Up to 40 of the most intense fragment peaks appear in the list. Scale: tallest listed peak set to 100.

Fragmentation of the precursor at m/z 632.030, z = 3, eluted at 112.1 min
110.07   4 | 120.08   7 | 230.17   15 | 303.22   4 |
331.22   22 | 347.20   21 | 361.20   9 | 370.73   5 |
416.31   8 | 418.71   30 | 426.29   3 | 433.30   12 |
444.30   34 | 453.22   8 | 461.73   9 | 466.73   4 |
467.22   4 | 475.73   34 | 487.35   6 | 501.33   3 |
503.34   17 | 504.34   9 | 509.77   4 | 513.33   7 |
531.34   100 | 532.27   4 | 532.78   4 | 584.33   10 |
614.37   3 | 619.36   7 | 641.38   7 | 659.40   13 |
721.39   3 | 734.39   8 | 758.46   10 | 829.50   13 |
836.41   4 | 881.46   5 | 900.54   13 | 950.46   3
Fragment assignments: 433.30 y2; 504.34 y3; 619.36 y4; 734.39 y5; 881.46 y6; 659.40 b4; 758.46 b5; 829.50 b6; 900.54 b7; 641.38 b4-H2O; 120.08 imm F; 230.17 cleaved tag
Sequence: [+229.1629]-NITTVAALFDDAGK[+229.1629], probability 0.99
Modified residues: a TMT 6/10/11-plex tag on the N-terminus and a TMT 6/10/11-plex tag on K14 | Calculated mass: 1893.0613 Da | Intensity explained: 24% | Cleavages seen: 9 of 13 | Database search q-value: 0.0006 | Organism: Desulfitobacterium hafniense | Neutral mass: 1893.068 Da | Specificity: one end was not made by the enzyme | Residues whose order the peaks leave open: N1-T4, G13-K14

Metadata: The sample was prepared from Desulfitobacterium hafniense DCB-2. Sample details: strain: DCB-2; material: cells; extract: OFF-Gel peptide fraction; fraction: 01. Protease for the digest: trypsin. Peptides were fragmented with HCD and the spectra were recorded on Orbitrap Fusion Lumos.